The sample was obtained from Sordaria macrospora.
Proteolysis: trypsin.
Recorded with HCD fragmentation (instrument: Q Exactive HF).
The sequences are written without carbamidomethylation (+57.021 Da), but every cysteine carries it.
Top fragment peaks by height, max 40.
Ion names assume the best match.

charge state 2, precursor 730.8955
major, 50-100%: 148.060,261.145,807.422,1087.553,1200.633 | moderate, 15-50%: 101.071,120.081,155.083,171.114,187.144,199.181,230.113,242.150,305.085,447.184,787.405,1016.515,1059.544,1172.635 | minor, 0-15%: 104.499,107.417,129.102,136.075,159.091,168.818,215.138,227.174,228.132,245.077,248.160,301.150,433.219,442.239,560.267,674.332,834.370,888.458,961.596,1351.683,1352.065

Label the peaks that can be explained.
- y1 +E, 148.060
- y2 +L, 261.145
- b3 +FRE, 433.219
- b6 +PGS, 674.332
- b7 +L, 787.405
- b8 +T, 888.458
- b9 +Q, 1016.515
- b10 +A, 1087.553
- b11 +L, 1200.633
- a11, 1172.635
- internal PG, 155.083
- internal LT-CO, 187.144
- internal LL-CO, 199.181
- internal LT, 215.138
- internal LL, 227.174
- internal TQ, 230.113
- internal TQA, 301.150
- imm. Q, 101.071
- imm. F, 120.081

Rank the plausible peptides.
FREPGSLTQALLE
Match probability: 99%

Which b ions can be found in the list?
b3, b6, b7, b8, b9, b10 and b11.

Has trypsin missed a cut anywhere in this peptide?
1, on the C-terminal side of R2.

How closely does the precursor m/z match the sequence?
The m/z should be 730.8908 in theory, so the error is +6.4 ppm.